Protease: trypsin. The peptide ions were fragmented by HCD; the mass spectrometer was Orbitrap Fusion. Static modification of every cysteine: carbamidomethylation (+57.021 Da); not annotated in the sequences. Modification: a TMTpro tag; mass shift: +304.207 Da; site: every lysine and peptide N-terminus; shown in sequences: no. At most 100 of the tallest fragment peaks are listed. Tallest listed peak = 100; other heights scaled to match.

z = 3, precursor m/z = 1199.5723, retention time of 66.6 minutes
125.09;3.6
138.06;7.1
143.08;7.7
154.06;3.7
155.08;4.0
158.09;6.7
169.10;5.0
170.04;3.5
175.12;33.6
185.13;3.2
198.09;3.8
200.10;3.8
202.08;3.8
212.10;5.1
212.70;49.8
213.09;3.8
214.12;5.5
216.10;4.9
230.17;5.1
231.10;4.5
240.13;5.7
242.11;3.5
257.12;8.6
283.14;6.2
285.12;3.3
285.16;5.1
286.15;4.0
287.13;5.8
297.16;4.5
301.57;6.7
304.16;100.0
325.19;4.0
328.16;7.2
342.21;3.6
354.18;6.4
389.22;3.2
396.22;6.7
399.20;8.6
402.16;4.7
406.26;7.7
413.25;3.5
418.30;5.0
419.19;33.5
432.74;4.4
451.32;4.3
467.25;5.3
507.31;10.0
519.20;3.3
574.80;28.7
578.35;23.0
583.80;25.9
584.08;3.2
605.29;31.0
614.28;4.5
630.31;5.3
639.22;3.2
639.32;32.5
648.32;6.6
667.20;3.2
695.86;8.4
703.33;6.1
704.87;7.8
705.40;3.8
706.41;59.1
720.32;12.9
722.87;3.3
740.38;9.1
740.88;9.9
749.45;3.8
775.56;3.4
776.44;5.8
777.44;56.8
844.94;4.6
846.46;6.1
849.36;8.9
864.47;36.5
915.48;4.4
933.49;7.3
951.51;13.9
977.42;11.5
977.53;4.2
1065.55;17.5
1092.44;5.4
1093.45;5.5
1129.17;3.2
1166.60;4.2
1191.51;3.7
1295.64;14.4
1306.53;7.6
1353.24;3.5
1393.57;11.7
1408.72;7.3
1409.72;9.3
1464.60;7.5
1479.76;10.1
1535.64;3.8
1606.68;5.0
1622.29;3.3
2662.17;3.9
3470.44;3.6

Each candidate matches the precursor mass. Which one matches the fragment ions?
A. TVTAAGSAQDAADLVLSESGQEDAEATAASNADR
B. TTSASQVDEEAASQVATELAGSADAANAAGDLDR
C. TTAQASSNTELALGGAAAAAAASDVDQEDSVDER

C. b and y ions that find a matching peak: 3 for A, 3 for B and 26 for C.

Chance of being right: 99%
Fragment annotation: 175.12 (y1) | 304.16 (y2) | 419.19 (y3) | 605.29 (y5) | 720.32 (y6) | 849.36 (y7) | 977.42 (y8) | 1092.44 (y9) | 1191.51 (y10) | 1306.53 (y11) | 1393.57 (y12) | 1464.60 (y13) | 1535.64 (y14) | 1606.68 (y15) | 406.26 (b1) | 507.31 (b2) | 578.35 (b3) | 706.41 (b4) | 777.44 (b5) | 864.47 (b6) | 951.51 (b7) | 1065.55 (b8) | 1166.60 (b9) | 1295.64 (b10) | 1408.72 (b11) | 1479.76 (b12) | 158.09 (y1-NH3) | 286.15 (y2-H2O) | 287.13 (y2-NH3) | 402.16 (y3-NH3) | 846.46 (b6-H2O) | 933.49 (b7-H2O) | 749.45 (a5) | 143.08 (internal-AA) | 185.13 (internal-LA) | 198.09 (internal-NT-H2O) | 200.10 (internal-AQ) | 202.08 (internal-SN) | 213.09 (internal-TE-H2O) | 214.12 (internal-AAA) | 216.10 (internal-NT) | 231.10 (internal-TE) | 257.12 (internal-GGAA) | 285.16 (internal-AAAA) | 1093.45 (y9 isotope) | 1409.72 (b11 isotope)